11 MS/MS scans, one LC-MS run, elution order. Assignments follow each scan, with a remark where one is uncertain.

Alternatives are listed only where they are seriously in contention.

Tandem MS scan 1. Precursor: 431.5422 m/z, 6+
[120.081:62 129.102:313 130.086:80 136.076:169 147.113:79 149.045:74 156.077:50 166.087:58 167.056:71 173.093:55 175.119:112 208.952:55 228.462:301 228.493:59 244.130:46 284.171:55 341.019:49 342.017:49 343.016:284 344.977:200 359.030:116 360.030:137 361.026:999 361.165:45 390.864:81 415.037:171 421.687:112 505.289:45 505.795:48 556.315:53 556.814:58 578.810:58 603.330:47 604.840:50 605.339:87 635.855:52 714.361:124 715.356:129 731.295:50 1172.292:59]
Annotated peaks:
mz,ion
147.11,y1 +K
284.17,y2 +H
603.33,y5 +GYV
244.13,b2 +KD
173.09,b3++ +T
129.10,y1-H2O
130.09,y1-NH3
421.69,b7-NH3++
136.08,immonium Y
Putative peptide: KDTERNDIQDLHEYHSGYVHK (confidence 90%)
Explained intensity: 20% | Bond coverage: 5 of 20

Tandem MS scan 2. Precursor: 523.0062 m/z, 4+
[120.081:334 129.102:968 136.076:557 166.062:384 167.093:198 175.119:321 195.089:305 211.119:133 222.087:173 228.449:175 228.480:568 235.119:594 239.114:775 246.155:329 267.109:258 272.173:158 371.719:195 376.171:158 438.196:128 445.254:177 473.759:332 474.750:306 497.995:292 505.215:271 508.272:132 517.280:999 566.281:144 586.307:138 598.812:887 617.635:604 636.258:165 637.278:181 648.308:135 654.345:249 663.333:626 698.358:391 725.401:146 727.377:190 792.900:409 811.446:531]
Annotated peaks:
mz,ion
175.12,y1 +R
272.17,y2 +P
371.72,y7++
445.25,y8++ +F
473.76,y9++ +G
517.28,y10++ +S
598.81,y11++ +Y
663.33,y12++ +E
727.38,y13++ +K
792.90,y14++ +M
617.64,y16+++ +HE
239.11,b2 +TH
376.17,b3 +H
505.22,b4 +E
636.26,b5 +M
725.40,y7-NH3
508.27,y10-H2O++
438.20,b7-H2O++
211.12,a2
267.11,HE internal
120.08,immonium F
136.08,immonium Y
Putative peptide: THHEMKEYSGFAGVSRPR (confidence 99%)
Explained intensity: 57% | Bond coverage: 12 of 17

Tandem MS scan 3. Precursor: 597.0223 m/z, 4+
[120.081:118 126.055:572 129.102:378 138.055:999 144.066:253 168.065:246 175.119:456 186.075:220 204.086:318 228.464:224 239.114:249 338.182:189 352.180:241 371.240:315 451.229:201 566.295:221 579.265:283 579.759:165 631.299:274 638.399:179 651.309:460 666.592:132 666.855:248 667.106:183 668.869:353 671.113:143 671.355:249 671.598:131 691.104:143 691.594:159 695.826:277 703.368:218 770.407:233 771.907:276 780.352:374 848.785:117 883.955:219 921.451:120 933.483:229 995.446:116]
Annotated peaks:
mz,ion
175.12,y1 +R
651.31,y5
780.35,y6 +E
995.45,y8 +SQ
451.23,b4
921.45,b9
631.30,b13++
695.83,b14++ +E
120.08,immonium F
Putative peptide: LEAHRGEAGPGDAESQEAEFER (confidence 90%)
Explained intensity: 23% | Bond coverage: 7 of 21

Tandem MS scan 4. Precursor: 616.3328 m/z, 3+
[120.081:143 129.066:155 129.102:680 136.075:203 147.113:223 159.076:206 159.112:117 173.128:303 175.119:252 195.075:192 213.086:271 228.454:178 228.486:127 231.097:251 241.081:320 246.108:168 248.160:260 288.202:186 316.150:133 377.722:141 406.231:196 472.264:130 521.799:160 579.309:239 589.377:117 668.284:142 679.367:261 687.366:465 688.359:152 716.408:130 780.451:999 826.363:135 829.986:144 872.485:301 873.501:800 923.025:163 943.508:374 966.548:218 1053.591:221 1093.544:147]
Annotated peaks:
mz,ion
147.11,y1 +K
248.16,y2 +T
377.72,b6++
406.23,b7++ +G
129.10,y1-H2O
136.08,immonium Y
Putative peptide: RYLAIHGMETLKGETK (confidence 90%)
Explained intensity: 17% | Bond coverage: 4 of 15

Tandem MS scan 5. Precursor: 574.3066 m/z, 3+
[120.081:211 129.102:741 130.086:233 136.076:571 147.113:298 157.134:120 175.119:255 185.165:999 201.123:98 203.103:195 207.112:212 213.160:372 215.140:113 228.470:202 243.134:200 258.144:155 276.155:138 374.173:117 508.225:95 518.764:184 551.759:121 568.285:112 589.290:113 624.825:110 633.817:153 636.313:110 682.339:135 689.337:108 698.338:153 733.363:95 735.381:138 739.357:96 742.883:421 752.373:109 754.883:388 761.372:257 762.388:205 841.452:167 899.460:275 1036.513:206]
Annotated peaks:
mz,ion
147.11,y1 +K
276.16,y2 +E
899.46,y8
1036.51,y9 +H
518.76,y9++
633.82,y11++ +MV
698.34,y12++ +E
754.88,y13++ +L
213.16,b2 +LV
129.10,y1-H2O
130.09,y1-NH3
258.14,y2-H2O
689.34,y12-H2O++
185.17,a2
201.12,SL internal
215.14,LE-CO internal
243.13,LE internal
374.17,LEM internal
Putative peptide: LVLEMVHHNTASLEK (confidence 99%)
Explained intensity: 55% | Bond coverage: 7 of 14

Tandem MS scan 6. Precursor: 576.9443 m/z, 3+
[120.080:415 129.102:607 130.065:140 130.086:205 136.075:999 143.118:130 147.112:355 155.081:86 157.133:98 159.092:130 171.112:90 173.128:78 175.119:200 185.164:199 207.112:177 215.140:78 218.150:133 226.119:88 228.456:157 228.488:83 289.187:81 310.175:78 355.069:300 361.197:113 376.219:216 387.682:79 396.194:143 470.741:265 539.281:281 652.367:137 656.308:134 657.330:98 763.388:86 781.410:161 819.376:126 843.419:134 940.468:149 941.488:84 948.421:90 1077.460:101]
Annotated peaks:
mz,ion
147.11,y1 +K
218.15,y2 +A
289.19,y3 +A
376.22,y4 +S
539.28,y5 +Y
652.37,y6 +L
781.41,y7 +E
656.31,b6
819.38,b7 +Y
948.42,b8 +E
1077.46,b9 +E
129.10,y1-H2O
130.09,y1-NH3
207.11,a2
120.08,immonium F
136.08,immonium Y
Putative peptide: SFLHGNYEELYSAAK (confidence 99%)
Explained intensity: 58% | Bond coverage: 9 of 14

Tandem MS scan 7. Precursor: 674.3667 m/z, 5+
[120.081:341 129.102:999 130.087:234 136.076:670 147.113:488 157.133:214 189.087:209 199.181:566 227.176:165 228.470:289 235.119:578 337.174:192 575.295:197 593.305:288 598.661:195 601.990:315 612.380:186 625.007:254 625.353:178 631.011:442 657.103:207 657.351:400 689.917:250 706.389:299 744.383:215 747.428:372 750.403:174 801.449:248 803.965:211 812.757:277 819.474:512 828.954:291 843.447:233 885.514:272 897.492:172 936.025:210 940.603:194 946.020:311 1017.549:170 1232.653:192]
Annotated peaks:
mz,ion
147.11,y1 +K
940.60,y8
612.38,y11++ +PSV
828.95,y16++
897.49,y17++ +H
598.66,y17+++
946.02,y18++ +P
631.01,y18+++
812.76,y23+++
227.18,b2 +LI
819.47,b8
625.35,b12++
129.10,y1-H2O
130.09,y1-NH3
801.45,b8-H2O
199.18,a2
593.31,PHVTSA internal
Putative peptide: LIPHVTSAISTELDPHGMSASPSVISRPIVQK (confidence 90%)
Explained intensity: 47% | Bond coverage: 10 of 31

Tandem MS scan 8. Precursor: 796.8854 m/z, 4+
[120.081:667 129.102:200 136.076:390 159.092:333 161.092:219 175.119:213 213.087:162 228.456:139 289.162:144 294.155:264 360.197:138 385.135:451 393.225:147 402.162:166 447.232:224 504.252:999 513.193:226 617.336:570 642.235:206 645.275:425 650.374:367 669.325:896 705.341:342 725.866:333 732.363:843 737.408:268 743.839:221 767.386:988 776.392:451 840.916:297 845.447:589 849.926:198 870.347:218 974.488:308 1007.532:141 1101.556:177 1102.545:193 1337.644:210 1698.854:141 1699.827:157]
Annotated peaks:
mz,ion
175.12,y1 +R
289.16,y3 +GG
360.20,y4 +A
447.23,y5 +S
504.25,y6 +G
617.34,y7 +L
732.36,y8 +D
845.45,y9 +L
974.49,y10 +E
1102.55,y11 +Q
743.84,y15++
294.16,b3 +VGH
393.23,b4 +V
1007.53,b9
1337.64,b13
669.33,b13++
725.87,b14++ +I
776.39,b15++ +T
1698.85,b16 +F
849.93,b16++
767.39,b15-H2O++
840.92,b16-H2O++
129.10,a2
213.09,PD internal
385.14,PDGD internal
513.19,PDGDQ internal
642.24,PDGDQE internal
120.08,immonium F
Putative peptide: VGHVTERLDGGTDITFPDGDQELDLGSAGGR (confidence 99%)
Explained intensity: 77% | Bond coverage: 17 of 30

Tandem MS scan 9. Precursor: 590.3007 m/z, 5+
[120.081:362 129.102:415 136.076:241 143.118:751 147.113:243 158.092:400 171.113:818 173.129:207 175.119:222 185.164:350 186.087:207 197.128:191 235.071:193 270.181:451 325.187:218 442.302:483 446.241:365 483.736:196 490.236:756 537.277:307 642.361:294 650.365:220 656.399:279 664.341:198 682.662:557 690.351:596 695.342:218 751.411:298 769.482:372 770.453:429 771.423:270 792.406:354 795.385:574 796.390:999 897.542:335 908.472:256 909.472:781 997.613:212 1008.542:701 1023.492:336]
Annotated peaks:
mz,ion
175.12,y1 +R
490.24,y5
690.35,y7 +TV
537.28,b5
483.74,b10++
1023.49,b20++
682.66,b20+++
158.09,y1-NH3
796.39,b16-NH3++
Putative peptide: HVDKGTAEGAVDAMLLHGQDVITVSNGGR (confidence 60%)
Probably mixed in: KSMVPVQVQLDVPVVK/3 at m/z 589.35, with y1 147.11, y4 442.30, b4 446.24, b6 642.36, y6 656.40, y7 769.48, y8 897.54

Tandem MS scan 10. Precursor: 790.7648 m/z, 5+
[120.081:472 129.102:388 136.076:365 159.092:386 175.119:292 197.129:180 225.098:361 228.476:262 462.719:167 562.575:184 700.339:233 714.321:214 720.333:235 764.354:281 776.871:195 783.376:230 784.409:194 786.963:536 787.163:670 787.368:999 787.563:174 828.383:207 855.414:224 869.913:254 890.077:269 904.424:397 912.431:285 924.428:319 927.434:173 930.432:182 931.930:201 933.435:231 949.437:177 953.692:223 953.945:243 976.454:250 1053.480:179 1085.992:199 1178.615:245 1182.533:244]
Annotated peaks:
mz,ion
175.12,y1 +R
720.33,y11++
776.87,y12++ +L
869.91,y13++ +W
562.58,b15+++
949.44,b17++ +VL
764.35,y6-H2O
787.16,parent-H2O^5
136.08,immonium Y
159.09,immonium W
787.37,parent-H2O^5 13C
787.56,parent-H2O^5 13C2
Putative peptide: SGVMSEKDHMVTMHDVLDAQWLYDNHKDESYLR (confidence 60%)

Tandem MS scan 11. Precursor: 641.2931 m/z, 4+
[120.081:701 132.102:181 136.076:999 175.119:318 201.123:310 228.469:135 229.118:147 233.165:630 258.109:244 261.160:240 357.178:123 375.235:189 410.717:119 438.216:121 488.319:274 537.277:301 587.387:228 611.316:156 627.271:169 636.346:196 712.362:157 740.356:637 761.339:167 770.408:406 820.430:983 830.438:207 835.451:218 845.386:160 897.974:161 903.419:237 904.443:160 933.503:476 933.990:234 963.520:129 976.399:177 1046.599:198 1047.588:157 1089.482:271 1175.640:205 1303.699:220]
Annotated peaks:
mz,ion
175.12,y1 +R
761.34,y12++
845.39,y14++ +PA
627.27,b5-H2O
740.36,b6-H2O
120.08,immonium F
136.08,immonium Y
Putative peptide: GHYWTIDPASEFMFEEGSFRR (confidence 60%)
Probably mixed in: LFADAVQELLPQYKER/3 at m/z 640.68, with b2 261.16, y6 820.43, y8 1046.60, y9 1175.64, y10 1303.70

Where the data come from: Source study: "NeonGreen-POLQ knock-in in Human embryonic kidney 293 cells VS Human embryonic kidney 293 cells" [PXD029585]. The sample originates from Homo sapiens. Conditions of this sample: strain: HEK-293T; material: nuclear extract; extract: mNeonGreen-Trap immunoprecipitation. The proteins were cleaved with trypsin. Mass spectrometer Orbitrap Exploris 480, fragmentation HCD.